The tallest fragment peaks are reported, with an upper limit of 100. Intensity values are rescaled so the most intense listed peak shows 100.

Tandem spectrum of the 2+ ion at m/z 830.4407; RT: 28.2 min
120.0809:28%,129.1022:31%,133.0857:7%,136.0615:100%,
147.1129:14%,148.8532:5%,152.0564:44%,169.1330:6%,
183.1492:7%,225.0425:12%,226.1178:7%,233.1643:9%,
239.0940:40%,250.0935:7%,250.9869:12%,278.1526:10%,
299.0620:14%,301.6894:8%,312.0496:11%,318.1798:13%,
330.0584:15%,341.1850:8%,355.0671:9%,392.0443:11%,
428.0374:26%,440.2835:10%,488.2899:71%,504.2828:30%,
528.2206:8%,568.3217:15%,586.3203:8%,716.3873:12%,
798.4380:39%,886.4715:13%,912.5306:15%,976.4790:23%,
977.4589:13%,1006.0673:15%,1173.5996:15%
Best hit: FIGLHFM(ox)NPVPLMK, probable
PTMs: oxidation on M7
Molecular formula: C79H122N18O17S2
Theoretical neutral mass: 1658.8677 Da
Precursor error: -0.5 ppm
Share of listed intensity explained: 34%
Backbone bonds with an ion: 6 of 13
Taxon: Caulobacter vibrioides
Precursor neutral mass: 1658.867 Da
Annotated peaks: [(120.0809, "imm(F)"), (129.1022, "y1-H2O"), (147.1129, "y1"), (233.1643, "a2"), (278.1526, "y2"), (318.1798, "b3"), (488.2899, "y4"), (568.3217, "b5"), (798.4380, "parent-CH4SO^2+"), (976.4790, "b8")]

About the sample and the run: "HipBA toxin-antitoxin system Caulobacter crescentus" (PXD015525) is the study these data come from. The origin of the sample is Caulobacter vibrioides NA1000. Cells lysed by pressure disruption, TCA/acetone protein precipitation, Lys-C/trypsin digestion, SCX fractionation, Fe-IMAC phosphopeptide enrichment; nano-LC C18 reversed phase, Q Exactive data-dependent MS/MS, positive mode. Recorded for this sample: strain: NA1000; material: cells; genotype: wild type; time: exponential phase; medium: PYE; extract: SCX fraction, IMAC phosphopeptide enrichment. Digest: trypsin. The fragmentation method was HCD, and the measurements were made on Q Exactive.